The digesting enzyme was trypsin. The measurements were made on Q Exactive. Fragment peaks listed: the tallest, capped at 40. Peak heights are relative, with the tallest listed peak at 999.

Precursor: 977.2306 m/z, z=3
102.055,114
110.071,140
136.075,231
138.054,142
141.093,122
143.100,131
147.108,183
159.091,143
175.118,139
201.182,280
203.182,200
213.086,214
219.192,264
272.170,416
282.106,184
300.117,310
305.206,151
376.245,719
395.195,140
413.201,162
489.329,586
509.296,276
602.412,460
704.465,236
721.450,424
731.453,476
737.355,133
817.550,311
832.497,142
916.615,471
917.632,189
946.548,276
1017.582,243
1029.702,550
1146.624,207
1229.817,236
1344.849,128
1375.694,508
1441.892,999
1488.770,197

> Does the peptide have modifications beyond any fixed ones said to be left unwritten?
Yes (an iTRAQ 8-plex tag on the N-terminus and an iTRAQ 8-plex tag on K20).

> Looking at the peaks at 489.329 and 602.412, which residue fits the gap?
The gap amounts to 113.083; the matching residue is leucine or isoleucine (L/I) at residue mass 113.084.

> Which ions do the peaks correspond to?
| m/z | ion |
|---|---|
| 175.118 | y1 +R |
| 272.170 | y2 +P |
| 704.465 | y3 +K(itraq8) |
| 817.550 | y4 +L |
| 916.615 | y5 +V |
| 1029.702 | y6 +I |
| 1229.817 | y8 +SI |
| 1344.849 | y9 +D |
| 1441.892 | y10 +P |
| 721.450 | y10 2+ |
| 376.245 | b1 +(itraq8)-A |
| 489.329 | b2 +I |
| 602.412 | b3 +L |
| 731.453 | b4 +E |
| 832.497 | b5 +T |
| 946.548 | b6 +N |
| 1017.582 | b7 +A |
| 1146.624 | b8 +E |
| 1375.694 | b11 +GGD |
| 1488.770 | b12 +I |
| 213.086 | int PD |
| 282.106 | int PDS-H2O |
| 300.117 | int PDS |
| 413.201 | int IPDS |
| 102.055 | E immonium |

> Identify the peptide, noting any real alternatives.
(itraq8)-AILETNAEGGDIPDSIIVLK(itraq8)PR
Match probability: 0.99